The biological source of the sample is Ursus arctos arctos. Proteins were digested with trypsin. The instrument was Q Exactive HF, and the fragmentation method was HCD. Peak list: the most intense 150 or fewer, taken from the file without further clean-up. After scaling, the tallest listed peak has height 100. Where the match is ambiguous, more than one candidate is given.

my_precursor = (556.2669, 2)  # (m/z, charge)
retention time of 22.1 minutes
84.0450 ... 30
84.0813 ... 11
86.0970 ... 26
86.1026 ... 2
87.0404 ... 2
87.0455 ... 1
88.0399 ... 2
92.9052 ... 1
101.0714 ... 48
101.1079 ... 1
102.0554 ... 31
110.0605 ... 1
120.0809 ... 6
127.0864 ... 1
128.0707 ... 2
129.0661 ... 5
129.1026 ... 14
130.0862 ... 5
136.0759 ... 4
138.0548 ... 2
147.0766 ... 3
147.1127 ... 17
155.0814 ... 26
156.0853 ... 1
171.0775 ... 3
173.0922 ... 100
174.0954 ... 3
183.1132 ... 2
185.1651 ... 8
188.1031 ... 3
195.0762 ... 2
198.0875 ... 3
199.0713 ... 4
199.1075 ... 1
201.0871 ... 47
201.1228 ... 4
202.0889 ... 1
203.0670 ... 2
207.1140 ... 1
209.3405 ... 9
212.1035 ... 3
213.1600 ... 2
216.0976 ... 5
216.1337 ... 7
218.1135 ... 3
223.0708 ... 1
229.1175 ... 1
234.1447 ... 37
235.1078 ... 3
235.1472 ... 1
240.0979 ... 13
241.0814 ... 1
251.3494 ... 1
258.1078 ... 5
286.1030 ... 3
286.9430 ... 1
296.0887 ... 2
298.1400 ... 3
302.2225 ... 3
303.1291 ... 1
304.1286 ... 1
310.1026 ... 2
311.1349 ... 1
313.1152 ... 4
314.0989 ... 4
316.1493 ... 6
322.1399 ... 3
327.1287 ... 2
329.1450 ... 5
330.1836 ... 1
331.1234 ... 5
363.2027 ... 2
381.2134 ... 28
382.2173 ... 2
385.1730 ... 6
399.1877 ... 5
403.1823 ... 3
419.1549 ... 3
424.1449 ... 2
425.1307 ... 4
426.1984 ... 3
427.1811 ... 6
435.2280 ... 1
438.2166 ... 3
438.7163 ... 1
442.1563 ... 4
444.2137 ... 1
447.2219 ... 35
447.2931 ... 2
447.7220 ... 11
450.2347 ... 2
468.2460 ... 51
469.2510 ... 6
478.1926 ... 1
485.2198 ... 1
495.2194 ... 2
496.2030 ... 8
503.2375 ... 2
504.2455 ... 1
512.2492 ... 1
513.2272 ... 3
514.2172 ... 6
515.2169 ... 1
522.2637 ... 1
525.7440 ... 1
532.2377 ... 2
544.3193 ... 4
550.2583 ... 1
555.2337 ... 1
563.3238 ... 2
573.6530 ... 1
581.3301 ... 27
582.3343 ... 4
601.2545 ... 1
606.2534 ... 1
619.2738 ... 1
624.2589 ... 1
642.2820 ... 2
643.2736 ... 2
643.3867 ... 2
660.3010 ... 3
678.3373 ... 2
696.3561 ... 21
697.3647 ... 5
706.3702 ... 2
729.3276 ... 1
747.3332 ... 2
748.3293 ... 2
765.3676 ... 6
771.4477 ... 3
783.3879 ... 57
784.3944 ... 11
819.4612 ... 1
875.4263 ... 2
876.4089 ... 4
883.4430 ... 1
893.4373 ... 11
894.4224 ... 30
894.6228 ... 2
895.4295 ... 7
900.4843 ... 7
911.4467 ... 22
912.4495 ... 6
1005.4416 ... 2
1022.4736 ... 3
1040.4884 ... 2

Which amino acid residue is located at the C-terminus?
That is lysine (K).

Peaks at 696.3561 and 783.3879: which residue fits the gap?
gap=87.0318; residue=serine (S); residue mass=87.0320

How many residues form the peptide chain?
Number of residues: 10.

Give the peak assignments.
147.1127 is y1, 234.1447 is y2, 381.2134 is y3, 468.2460 is y4, 581.3301 is y5, 696.3561 is y6, 783.3879 is y7, 911.4467 is y8, 1040.4884 is y9, 201.0871 is b2, 329.1450 is b3, 129.1026 is y1-18, 130.0862 is y1-17, 216.1337 is y2-18, 363.2027 is y3-18, 450.2347 is y4-18, 563.3238 is y5-18, 893.4373 is y8-18, 894.4224 is y8-17, 447.2219 is y8-18(2+), 1022.4736 is y9-18, 311.1349 is b3-18, 173.0922 is a2, 183.1132 is int. LS-18, 188.1031 is int. QS-28, 198.0875 is int. QS-18, 201.1228 is int. LS, 203.0670 is int. SD, 207.1140 is int. SF-28, 216.0976 is int. QS, 229.1175 is int. DL, 235.1078 is int. SF, 240.0979 is int. EQ-18, 258.1078 is int. EQ, 298.1400 is int. SDL-18, 304.1286 is int. SFS-18, 313.1152 is int. QSD-18, 316.1493 is int. SDL, 322.1399 is int. SFS, 331.1234 is int. QSD, 403.1823 is int. SDLS, 84.0450 is immonium E-18, 84.0813 is immonium K-17, 86.0970 is immonium L/I, 88.0399 is immonium D, 101.0714 is immonium Q, 101.1079 is immonium K, 102.0554 is immonium E, 120.0809 is immonium F, 174.0954 is a2 M+1, 202.0889 is b2 M+1, 235.1472 is y2 M+1, 382.2173 is y3 M+1, 447.7220 is y8-18(2+) M+1, 469.2510 is y4 M+1, 582.3343 is y5 M+1, 697.3647 is y6 M+1, 784.3944 is y7 M+1, 895.4295 is y8-17 M+1, 912.4495 is y8 M+1

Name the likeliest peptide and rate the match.
AEQSDLSFSK
Confidence in the match: almost certain
Probably co-isolated: VIEQVQQIR, 2+, precursor 556.82. Ions: 213.1600 is b2, 544.3193 is y4, 643.3867 is y5, 771.4477 is y6, 900.4843 is y7